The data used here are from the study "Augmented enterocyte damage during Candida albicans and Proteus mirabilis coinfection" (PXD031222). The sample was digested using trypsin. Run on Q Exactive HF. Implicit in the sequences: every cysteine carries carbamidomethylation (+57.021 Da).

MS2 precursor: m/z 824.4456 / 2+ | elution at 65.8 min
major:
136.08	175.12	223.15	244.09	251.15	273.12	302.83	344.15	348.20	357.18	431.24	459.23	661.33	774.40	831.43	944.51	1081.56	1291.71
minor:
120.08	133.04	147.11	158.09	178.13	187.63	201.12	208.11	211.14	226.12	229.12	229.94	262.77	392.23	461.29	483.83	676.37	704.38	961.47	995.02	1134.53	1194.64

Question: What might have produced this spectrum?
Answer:
* IDQPLHLGITEAGGAR | 99%

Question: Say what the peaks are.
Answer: y1-NH3 at 158.09; y1 at 175.12; a2 at 201.12; internal PL at 211.14; internal LH-CO at 223.15; internal QP at 226.12; b2 at 229.12; internal DQ at 244.09; internal LH at 251.15; internal PLH at 348.20; b3 at 357.18; y5 at 431.24; internal PLHL at 461.29; y7 at 661.33; b6 at 704.38; y8 at 774.40; y9 at 831.43; y10 at 944.51; y11 at 1081.56; y12 at 1194.64; y13 at 1291.71

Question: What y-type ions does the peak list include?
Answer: y1, y5, y7, y8, y9, y10, y11, y12 and y13.

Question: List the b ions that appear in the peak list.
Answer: b2, b3 and b6.